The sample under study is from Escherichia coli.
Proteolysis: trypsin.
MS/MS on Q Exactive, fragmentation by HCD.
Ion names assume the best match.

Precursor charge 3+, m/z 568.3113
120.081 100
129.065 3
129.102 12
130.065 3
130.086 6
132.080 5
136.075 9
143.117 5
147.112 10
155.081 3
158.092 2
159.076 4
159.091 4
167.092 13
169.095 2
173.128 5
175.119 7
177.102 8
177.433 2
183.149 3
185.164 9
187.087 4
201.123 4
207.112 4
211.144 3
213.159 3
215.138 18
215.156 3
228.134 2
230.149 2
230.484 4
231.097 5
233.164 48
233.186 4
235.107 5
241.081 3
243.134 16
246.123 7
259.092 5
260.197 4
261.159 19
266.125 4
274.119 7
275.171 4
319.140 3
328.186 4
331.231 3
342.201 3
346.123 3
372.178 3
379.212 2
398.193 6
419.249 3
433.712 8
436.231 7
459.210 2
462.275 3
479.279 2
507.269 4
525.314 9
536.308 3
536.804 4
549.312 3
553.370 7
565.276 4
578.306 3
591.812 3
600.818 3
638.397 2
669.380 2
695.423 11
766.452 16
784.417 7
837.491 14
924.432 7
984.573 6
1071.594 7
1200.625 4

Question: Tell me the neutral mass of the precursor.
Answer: With 1.00728 as the proton mass, (m/z − 1.00728) × 3 = 1701.912 Da.

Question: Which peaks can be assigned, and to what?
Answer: 147.112 -> y1, 260.197 -> y2, 331.231 -> y3, 525.314 -> y4, 638.397 -> y5, 695.423 -> y6, 766.452 -> y7, 837.491 -> y8, 419.249 -> y8(2+), 984.573 -> y9, 1071.594 -> y10, 536.308 -> y10(2+), 1200.625 -> y11, 600.818 -> y11(2+), 261.159 -> b2, 129.102 -> y1-H2O, 130.086 -> y1-NH3, 591.812 -> y11-H2O(2+), 233.164 -> a2, 129.065 -> internal AG, 207.112 -> internal SF-CO, 215.138 -> internal LE-CO, 231.097 -> internal EE-CO, 235.107 -> internal SF, 241.081 -> internal EE-H2O, 243.134 -> internal LE, 259.092 -> internal EE, 266.125 -> internal H(+57.02)A, 346.123 -> internal EES, 372.178 -> internal LEE, 436.231 -> internal AGLH(+57.02), 459.210 -> internal LEES, 120.081 -> Imm-F

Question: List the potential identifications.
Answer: LFLEESFAAGLH(+57.02)ALK
P(correct): 0.90
Other possibilities: none

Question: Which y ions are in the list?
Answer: y1, y2, y3, y4, y5, y6, y7, y8, y9, y10 and y11.

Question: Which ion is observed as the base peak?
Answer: m/z 120.081 corresponds to Imm-F, i.e. the immonium ion of phenylalanine.

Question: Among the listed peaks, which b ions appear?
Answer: b2.

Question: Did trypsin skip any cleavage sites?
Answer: Count: 0.